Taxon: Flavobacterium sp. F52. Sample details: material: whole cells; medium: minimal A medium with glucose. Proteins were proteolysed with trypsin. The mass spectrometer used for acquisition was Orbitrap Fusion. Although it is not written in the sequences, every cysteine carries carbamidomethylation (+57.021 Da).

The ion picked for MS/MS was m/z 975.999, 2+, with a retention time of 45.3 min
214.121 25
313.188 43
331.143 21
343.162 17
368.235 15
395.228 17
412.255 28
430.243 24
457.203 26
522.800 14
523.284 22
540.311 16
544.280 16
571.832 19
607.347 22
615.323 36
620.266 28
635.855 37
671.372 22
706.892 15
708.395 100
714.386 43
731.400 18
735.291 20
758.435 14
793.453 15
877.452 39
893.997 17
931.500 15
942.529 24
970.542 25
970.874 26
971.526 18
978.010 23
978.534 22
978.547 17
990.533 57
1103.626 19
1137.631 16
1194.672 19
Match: NVENYDLLLYVANWPK (fairly confident); or NVENYDLILYVANWPK (doubtful)
The I/L forms fit the peaks equally well.
Theoretical neutral mass: 1949.9887 Da | Share of listed intensity explained: 35% | Backbone bonds with an ion: 12 of 15 | Order taken from the database: N1-V2, W14-K16
Matched peaks for the first candidate:
- 990.533: y8
- 714.386: y6
- 877.452: y7
- 615.323: y5
- 620.266: b5
- 457.203: b4
- 214.121: b2
- 430.243: y3
- 735.291: b6
- 1103.626: y9
- 343.162: b3
- 544.280: y4